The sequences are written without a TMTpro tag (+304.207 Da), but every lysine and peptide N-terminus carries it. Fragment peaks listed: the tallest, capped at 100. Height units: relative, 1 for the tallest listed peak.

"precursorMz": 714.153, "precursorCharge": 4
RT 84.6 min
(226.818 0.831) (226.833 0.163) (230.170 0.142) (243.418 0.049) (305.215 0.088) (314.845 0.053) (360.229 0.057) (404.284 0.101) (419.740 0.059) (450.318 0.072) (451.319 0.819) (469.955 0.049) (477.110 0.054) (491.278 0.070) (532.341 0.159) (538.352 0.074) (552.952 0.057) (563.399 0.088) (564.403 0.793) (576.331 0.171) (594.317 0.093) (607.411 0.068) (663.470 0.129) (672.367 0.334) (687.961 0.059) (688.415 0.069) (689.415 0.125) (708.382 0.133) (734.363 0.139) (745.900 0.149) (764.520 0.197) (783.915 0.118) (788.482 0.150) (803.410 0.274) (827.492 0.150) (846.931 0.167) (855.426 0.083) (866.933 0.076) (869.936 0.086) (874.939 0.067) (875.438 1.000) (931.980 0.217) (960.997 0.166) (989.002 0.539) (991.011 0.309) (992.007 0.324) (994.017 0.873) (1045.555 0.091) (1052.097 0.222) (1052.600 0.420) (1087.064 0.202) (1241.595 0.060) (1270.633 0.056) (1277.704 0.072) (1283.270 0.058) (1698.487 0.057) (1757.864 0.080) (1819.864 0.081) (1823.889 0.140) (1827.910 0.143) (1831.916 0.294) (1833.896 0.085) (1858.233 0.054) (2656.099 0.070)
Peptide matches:
1. ADQDSRPIGVFDSGIGGLTVLK (high, 99%)
Mods: only the fixed ones | Elemental formula: C114[13C]14H211N29[15N]4O39 | Cleavages seen: 14 of 21 | Observed mass: 2852.583 Da | Residues the ladder does not order: A1-D2, Q3-D4, S5-I8, G9-V10
Fragment assignments: y1 451.32; y2 564.40; y3 663.47; y4 764.52; b2 491.28; b4 734.36; b8(2+) 594.32; b10(2+) 672.37; b11(2+) 745.90; b12(2+) 803.41; b13(2+) 846.93; b14(2+) 875.44; b15(2+) 931.98; b17(2+) 989.00; b14-NH3(2+) 866.93; b19-H2O(2+) 1087.06; intact tag 305.22

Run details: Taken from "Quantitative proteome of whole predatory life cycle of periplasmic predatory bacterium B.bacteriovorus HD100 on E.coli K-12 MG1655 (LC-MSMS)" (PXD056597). Origin (species): Bdellovibrio bacteriovorus HD100. Experimental condition: strain: HD100 and K-12 MG1655; material: cell pellet; genotype: wild type; medium: Ca/HEPES buffer. Protein cleavage by trypsin. Analysis was carried out on Orbitrap Fusion Lumos.